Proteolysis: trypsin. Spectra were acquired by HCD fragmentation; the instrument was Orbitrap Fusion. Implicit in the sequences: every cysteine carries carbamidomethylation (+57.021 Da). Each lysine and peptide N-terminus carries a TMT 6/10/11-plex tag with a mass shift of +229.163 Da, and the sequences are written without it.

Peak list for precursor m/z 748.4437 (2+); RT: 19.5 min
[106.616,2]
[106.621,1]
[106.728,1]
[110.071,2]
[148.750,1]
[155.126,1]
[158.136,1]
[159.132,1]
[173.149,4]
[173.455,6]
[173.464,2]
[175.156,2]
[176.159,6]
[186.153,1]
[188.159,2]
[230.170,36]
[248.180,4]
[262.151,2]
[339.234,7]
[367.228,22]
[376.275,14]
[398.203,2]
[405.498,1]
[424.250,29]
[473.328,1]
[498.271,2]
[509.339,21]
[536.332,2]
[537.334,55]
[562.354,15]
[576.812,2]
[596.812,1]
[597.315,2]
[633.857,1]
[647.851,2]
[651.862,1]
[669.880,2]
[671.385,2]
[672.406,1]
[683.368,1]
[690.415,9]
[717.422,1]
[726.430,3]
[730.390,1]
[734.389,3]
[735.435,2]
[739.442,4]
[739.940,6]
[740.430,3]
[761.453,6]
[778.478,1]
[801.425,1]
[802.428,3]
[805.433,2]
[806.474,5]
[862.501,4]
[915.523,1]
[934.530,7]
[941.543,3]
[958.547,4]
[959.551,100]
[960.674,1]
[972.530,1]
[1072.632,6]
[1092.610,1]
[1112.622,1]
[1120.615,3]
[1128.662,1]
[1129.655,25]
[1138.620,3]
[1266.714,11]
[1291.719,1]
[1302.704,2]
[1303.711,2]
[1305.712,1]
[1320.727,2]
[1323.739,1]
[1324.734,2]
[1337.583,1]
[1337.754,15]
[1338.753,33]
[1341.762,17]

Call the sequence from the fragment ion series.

For the precursor at m/z 748.4437 in charge state 2+, the neutral mass is 1494.873 Da.

We read the y series from the C-terminus, starting from water plus a proton (19.018):
y1 376.275: +357.257 = K(+229.16)
y2 562.354: +186.079 = W
y3 690.415: +128.061 = Q
y4 761.453: +71.038 = A
y5 862.501: +101.048 = T
y6 959.551: +97.050 = P
y7 1072.632: +113.081 = L/I
y8 1129.655: +57.023 = G
From the final y ion to the full peptide (MH+): 366.23 = H with the terminal +229.16

Start at 1.007 (a proton) and follow the b series from the N-terminus:
b1 367.228: +366.221 = H with the terminal +229.16
b2 424.250: +57.022 = G
b3 537.334: +113.084 = L/I
b5 735.435: +198.101 = a gap (could be P + T, in either order)
b6 806.474: +71.039 = A
b7 934.530: +128.056 = Q
b8 1120.615: +186.085 = W
MH+ - H2O - last b ion: 357.25 = K(+229.16)

The sequence assigned to this spectrum is HGIPTAQWK, and its computed mass is 1494.871 Da. The steps do not tell L from I, so the letters chosen there are not shown by the ladders.

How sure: 0.99
Fragment ions: 376.275 (y1) | 562.354 (y2) | 690.415 (y3) | 761.453 (y4) | 862.501 (y5) | 959.551 (y6) | 1072.632 (y7) | 1129.655 (y8) | 367.228 (b1) | 424.250 (b2) | 537.334 (b3) | 735.435 (b5) | 806.474 (b6) | 934.530 (b7) | 1120.615 (b8) | 672.406 (y3-18) | 941.543 (y6-18) | 1112.622 (y8-17) | 717.422 (b5-18) | 339.234 (a1) | 509.339 (a3) | 778.478 (a6) | 1092.610 (a8) | 739.442 (prec-18^2+) | 398.203 (int(PTAQ)) | 110.071 (imm H) | 230.170 (whole tag) | 739.940 (prec-18^2+ iso1)